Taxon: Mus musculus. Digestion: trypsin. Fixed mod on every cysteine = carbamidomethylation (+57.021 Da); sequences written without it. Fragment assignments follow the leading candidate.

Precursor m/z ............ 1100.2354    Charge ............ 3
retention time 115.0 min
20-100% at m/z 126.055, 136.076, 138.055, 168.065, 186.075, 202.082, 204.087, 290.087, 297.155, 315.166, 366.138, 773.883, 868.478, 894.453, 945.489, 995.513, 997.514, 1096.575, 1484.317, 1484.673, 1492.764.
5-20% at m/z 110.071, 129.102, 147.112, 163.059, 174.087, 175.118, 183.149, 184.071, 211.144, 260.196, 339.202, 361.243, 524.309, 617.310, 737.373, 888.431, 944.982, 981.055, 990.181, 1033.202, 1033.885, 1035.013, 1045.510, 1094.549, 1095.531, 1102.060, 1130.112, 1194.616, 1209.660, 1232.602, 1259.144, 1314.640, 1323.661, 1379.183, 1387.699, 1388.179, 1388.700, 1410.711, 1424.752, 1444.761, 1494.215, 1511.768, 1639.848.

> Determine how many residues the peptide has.
Its length is 29 residues.

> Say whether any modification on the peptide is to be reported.
No, none.

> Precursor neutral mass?
3297.684 Da [(m/z − 1.00728) × 3].

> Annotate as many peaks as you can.
110.07 = Imm-H, 129.10 = y1-H2O, 136.08 = Imm-Y, 147.11 = y1, 174.09 = a2, 183.15 = int(LP-CO), 184.07 = b2-H2O, 202.08 = b2, 211.14 = int(LP), 260.20 = y2, 297.16 = b3-H2O, 315.17 = b3, 339.20 = y6-NH3(2+), 361.24 = y3, 524.31 = y4, 773.88 = b13(2+), 868.48 = y8, 894.45 = b15(2+), 945.49 = y17(2+), 995.51 = y26(3+), 997.51 = y9, 1033.20 = y27(3+), 1045.51 = b18(2+), 1094.55 = parent-NH3(3+), 1096.58 = y10, 1102.06 = b19(2+), 1130.11 = y20(2+), 1194.62 = y21(2+), 1209.66 = y11, 1259.14 = y22(2+), 1323.66 = y23(2+), 1379.18 = b25-H2O(2+), 1387.70 = y24(2+), 1388.18 = b25(2+), 1424.75 = y13, 1492.76 = y26(2+), 1511.77 = y14, 1639.85 = y15

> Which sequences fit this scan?
  NSLPLQEEENRVHIQSSQIVESSGLYTLK	0.99